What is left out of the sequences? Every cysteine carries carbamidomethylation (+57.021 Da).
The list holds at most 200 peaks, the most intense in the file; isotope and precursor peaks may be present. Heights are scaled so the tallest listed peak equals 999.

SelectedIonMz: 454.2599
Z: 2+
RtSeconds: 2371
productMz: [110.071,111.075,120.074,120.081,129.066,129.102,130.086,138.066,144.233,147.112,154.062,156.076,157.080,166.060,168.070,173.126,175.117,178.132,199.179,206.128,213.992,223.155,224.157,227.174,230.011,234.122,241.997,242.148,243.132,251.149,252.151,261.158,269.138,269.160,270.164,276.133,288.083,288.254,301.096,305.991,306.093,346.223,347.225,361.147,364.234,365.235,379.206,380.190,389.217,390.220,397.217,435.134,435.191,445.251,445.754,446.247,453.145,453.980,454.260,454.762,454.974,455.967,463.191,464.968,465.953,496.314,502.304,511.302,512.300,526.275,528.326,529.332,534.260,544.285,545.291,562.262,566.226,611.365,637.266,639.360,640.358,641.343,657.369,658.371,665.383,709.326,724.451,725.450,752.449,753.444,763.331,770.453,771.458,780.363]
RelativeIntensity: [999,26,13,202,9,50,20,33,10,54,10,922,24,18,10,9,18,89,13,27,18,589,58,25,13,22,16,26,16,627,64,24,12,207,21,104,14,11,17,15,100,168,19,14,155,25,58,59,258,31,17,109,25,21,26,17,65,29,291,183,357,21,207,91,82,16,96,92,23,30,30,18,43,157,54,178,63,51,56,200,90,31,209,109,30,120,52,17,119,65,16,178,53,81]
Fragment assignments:
156.076	y1
269.160	y2
397.217	y3
544.285	y4
657.369	y5
770.453	y6
251.149	b2
364.234	b3
511.302	b4
639.360	b5
752.449	b6
138.066	y1-18
379.206	y3-18
380.190	y3-17
526.275	y4-18
346.223	b3-18
223.155	a2
611.365	a5
724.451	a6
445.251	precursor-18^2
454.260	precursor^2
199.179	int. LI-28
227.174	int. LI
242.148	int. QL
261.158	int. IF
276.133	int. FQ
389.217	int. IFQ
502.304	int. LIFQ
110.071	H immonium
120.081	F immonium
111.075	H immonium M+1
157.080	y1 M+1
224.157	a2 M+1
252.151	b2 M+1
270.164	y2 M+1
347.225	b3-18 M+1
365.235	b3 M+1
390.220	int. IFQ M+1
454.762	precursor^2 M+1
545.291	y4 M+1
640.358	b5 M+1
658.371	y5 M+1
725.450	a6 M+1
771.458	y6 M+1
Interpretation: HLIFQLH
Assignment confidence: secure, 99%
PTMs: none
Backbone bonds with an ion: 6 of 6
Taxon: Homo sapiens
Order not shown by the fragments: none

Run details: Biological source: Homo sapiens. Fragmentation | HCD.